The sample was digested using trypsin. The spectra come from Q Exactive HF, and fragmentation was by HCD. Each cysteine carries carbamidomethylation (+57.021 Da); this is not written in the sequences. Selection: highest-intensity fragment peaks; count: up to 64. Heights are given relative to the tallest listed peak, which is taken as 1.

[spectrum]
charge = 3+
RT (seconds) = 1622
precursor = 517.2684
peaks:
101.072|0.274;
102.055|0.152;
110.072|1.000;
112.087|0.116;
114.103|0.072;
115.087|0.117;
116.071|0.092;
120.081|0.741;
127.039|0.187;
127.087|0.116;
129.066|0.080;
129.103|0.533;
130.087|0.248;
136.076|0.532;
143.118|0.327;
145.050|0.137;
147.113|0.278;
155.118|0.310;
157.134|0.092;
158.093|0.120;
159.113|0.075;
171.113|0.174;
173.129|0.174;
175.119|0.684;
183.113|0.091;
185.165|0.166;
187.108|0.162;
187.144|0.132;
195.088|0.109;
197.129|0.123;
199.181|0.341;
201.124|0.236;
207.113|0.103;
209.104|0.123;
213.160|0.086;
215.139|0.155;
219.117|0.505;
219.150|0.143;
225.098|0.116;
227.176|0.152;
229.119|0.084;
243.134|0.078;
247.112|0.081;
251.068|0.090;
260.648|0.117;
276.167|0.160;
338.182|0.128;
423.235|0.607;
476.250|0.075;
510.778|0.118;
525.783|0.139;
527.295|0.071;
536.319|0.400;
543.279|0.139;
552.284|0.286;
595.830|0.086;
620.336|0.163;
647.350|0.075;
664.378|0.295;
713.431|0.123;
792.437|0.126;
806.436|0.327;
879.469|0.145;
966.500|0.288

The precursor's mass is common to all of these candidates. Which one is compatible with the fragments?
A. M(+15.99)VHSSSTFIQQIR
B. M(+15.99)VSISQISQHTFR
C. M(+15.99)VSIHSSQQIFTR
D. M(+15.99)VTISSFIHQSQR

Option: C; peptide: M(+15.99)VSIHSSQQIFTR.

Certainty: confident, 99%
What each peak is:
- immonium H, 110.072
- immonium F, 120.081
- y1, 175.119
- y3, 423.235
- a2, 219.117
- y4, 536.319
- y5, 664.378
- y8, 966.500
- y9²⁺, 552.284
- immonium Q, 101.072
- internal SI, 201.124
- internal SI-CO, 173.129
- internal VS, 187.108
- y2, 276.167
- y7, 879.469
- y9-H2O²⁺, 543.279
- internal SIH, 338.182
- y6, 792.437
- y1-NH3, 158.093
- internal HS, 225.098
- immonium R-NH3, 112.087
- b2-CH4SO, 183.113
- b2, 247.112
- internal VS-CO, 159.113
- y5-NH3, 647.350